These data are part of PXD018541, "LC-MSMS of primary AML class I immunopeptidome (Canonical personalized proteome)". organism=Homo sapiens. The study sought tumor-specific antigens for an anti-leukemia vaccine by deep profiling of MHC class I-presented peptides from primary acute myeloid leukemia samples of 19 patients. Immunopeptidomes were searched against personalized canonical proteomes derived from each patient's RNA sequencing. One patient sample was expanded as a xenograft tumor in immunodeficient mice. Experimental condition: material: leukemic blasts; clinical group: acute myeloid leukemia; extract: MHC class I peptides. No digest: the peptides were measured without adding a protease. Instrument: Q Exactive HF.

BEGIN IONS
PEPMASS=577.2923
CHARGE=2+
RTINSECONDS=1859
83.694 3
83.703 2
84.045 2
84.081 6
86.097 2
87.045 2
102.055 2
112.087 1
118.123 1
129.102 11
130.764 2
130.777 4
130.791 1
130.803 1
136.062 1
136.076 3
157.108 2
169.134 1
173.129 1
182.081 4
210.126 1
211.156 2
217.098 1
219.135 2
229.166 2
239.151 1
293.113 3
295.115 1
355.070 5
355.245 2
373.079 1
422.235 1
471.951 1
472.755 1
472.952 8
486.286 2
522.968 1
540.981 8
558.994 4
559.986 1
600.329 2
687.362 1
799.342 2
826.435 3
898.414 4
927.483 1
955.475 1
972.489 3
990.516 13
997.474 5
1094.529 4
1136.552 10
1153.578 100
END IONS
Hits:
1. RVVMNSREY, fairly confident
Molecular formula: C48H80N16O15S | Calculated monoisotopic mass: 1152.5710 Da | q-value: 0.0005 | Residues the ladder does not order: none
Ions assigned:
ion	m/z
imm(E-H2O)	84.045
imm(E)	102.055
imm(R-NH3)	112.087
imm(Y)	136.076
y1	182.081
b2-NH3	239.151
y2-H2O	293.113
b3	355.245
b7(2+)	422.235
b4	486.286
b5	600.329
b6	687.362
y6	799.342
b7-NH3	826.435
y7	898.414
b8-NH3	955.475
y8	997.474
p	1153.578